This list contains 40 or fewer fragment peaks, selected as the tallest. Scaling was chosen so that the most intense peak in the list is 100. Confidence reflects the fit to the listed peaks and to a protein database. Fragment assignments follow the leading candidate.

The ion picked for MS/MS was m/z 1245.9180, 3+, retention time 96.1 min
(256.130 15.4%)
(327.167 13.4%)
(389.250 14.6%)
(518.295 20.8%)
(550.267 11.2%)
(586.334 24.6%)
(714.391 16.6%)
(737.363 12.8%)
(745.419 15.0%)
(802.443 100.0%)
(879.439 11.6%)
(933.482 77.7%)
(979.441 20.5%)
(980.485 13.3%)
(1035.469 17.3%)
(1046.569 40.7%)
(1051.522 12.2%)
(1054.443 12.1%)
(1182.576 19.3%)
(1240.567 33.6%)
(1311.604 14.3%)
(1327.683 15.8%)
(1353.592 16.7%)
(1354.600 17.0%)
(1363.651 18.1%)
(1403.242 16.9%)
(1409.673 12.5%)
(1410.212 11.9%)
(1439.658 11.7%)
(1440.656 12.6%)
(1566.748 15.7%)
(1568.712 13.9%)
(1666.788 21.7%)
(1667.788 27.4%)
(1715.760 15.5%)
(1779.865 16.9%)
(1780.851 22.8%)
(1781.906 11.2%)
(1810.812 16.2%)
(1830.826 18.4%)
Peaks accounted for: 1666.79 -> y14, 1779.87 -> y15, 1054.44 -> b10, 1353.59 -> b13, 1035.47 -> b20²⁺, 1354.60 -> b13 isotope, 1667.79 -> y14 isotope
Candidates:
1. HSDNEAESLADALSSTTNILTSDLFEEEKQESPK	60%

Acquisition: Sampled organism(s): Mus musculus. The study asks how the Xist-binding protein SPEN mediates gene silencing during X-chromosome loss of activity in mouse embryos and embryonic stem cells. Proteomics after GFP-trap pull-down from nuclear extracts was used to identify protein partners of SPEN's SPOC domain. Sample details: material: nuclear extract; extract: GFP-trap immunoprecipitate. Cleavage enzyme: trypsin. Run on Q Exactive HF-X, fragmented with HCD.